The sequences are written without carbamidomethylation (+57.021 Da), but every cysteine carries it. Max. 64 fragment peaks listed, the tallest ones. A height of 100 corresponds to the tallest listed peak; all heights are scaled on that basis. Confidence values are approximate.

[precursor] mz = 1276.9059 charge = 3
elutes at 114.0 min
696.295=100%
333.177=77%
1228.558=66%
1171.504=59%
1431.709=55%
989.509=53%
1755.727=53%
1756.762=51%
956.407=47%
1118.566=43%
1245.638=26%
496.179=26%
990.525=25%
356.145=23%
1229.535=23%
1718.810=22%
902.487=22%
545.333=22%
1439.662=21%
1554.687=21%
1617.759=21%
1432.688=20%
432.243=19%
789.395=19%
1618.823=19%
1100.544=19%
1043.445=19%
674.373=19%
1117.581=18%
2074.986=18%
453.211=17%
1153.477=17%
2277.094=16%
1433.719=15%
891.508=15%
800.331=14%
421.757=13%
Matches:
- TVHDQDPYSQGPLDSDPEETGEWQQSLDELVDAK: firm
Mods: none; Theoretical neutral mass: 3827.6922 Da; Error: +1.0 ppm; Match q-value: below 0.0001; Neutral mass: 3827.696 Da; Order taken from the database: T1-D4, Q5-D6, P7-Y8, G11-D16, P17-E19, G21-E22, D32-K34
Ions assigned: [(333.177, "y3"), (356.145, "internal PEE"), (432.243, "y4"), (453.211, "b4"), (496.179, "internal HDQD"), (545.333, "y5"), (674.373, "y6"), (696.295, "b6"), (789.395, "y7"), (902.487, "y8"), (956.407, "b8"), (989.509, "y9"), (1043.445, "b9"), (1100.544, "y10-NH3"), (1117.581, "y10"), (1153.477, "b10-H2O"), (1171.504, "b10"), (1245.638, "y11"), (1431.709, "y12"), (1617.759, "y14"), (1718.810, "y15"), (1755.727, "b16")]

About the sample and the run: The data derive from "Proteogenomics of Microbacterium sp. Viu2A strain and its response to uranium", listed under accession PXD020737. In terms of species, the sample is from Microbacterium sp. Sample details: strain: Viu2A. The peptides result from digestion with trypsin. Instrument used: Q Exactive HF.